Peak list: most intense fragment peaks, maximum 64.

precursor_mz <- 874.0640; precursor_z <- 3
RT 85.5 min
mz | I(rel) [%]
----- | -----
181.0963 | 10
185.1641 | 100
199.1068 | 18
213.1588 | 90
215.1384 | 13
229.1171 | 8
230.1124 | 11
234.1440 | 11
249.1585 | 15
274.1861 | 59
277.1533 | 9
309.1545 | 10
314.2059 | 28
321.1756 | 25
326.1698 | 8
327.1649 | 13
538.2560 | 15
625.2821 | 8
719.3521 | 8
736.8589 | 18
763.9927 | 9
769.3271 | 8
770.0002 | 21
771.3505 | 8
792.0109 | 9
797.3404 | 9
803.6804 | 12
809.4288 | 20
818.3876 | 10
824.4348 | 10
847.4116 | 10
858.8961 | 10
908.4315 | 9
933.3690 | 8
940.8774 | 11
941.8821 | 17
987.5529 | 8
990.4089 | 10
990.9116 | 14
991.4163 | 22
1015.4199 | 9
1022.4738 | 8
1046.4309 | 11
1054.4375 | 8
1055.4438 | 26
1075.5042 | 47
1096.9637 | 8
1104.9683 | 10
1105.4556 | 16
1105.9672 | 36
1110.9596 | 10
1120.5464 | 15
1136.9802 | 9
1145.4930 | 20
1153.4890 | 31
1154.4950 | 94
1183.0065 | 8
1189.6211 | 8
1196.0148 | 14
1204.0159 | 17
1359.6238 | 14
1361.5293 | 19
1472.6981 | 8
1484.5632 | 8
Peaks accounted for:
  719.3521 y6+
  847.4116 y7+ +Q
  1075.5042 y9+ +PM
  538.2560 y9++
  771.3505 b7+
  1015.4199 b9+ +ED
  1361.5293 b13+
  1145.4930 y21-NH3++
  625.2821 b6-H2O+
Leading candidate: SPEESIQEDSGSDIAPMQTDDQLK (90%)
Modifications: none; Monoisotopic mass: 2619.1494 Da; Explained intensity: 12%; Bonds covered: 6 of 23; Species: Sparus aurata; Residues the ladder does not order: S1-Q7, E8-D9, S10-D13, I14-A15, P16-M17, T19-K24

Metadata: The origin of the sample is Sparus aurata. Recorded for this sample: material: skin mucus; treatment: hypoxia. Digestion protease: trypsin. Which instrument? Q Exactive.